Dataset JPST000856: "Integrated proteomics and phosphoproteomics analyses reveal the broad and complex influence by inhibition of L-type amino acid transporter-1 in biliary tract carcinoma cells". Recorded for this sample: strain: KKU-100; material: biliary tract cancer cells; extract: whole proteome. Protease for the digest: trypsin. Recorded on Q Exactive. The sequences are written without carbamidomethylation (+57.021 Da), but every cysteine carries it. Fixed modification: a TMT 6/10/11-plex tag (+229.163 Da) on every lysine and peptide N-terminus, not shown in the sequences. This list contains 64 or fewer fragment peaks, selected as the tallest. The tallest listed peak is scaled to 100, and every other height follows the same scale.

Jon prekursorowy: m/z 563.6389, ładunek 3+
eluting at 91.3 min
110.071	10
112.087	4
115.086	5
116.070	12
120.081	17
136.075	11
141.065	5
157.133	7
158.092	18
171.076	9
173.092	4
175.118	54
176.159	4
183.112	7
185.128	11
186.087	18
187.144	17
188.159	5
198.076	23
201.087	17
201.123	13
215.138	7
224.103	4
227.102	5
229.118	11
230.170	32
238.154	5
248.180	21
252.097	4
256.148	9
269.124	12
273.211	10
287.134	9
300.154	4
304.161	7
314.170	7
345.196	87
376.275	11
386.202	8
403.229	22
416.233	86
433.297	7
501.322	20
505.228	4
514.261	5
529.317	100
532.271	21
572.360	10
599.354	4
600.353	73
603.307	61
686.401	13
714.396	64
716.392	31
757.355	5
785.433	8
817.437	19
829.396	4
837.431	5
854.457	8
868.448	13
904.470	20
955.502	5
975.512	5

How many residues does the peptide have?
Residues: 14.

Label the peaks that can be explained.
b3 529.317 | b1 345.196 | b2 416.233 | b4 600.353 | b5 714.396 | y5 603.307 | y1 175.118 | cleaved tag 230.170 | y6 716.392 | y3 403.229 | y4 532.271 | y8 904.470 | a3 501.322 | y7 817.437 | y1-17 158.092 | int(AN) 186.087 | int(AE) 201.087 | int(TL-28) 187.144 | a5 686.401 | int(EV-28) 201.123 | int(EV) 229.118 | int(AI) 185.128 | a4 572.360 | y2-17 287.134 | b6 785.433 | b7-18 854.457 | y3-17 386.202 | int(LAE) 314.170 | y2 304.161 | int(TL) 215.138 | int(AI-28) 157.133 | y4-18 514.261 | b8-18 955.502 | y9 975.512 | int(AE-28) 173.092 | int(AEV) 300.154 | immonium R-17 112.087

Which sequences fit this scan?
N(deam)AIANASTLAEVER
Est. probability: 99%

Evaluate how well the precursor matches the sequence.
Compared with the calculated m/z (563.6387), the error amounts to +0.3 ppm.

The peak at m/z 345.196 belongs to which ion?
That's b1 at m/z 345.196, in other words the first residue (N), charge 1+.

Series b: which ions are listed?
b1, b2, b3, b4, b5 and b6.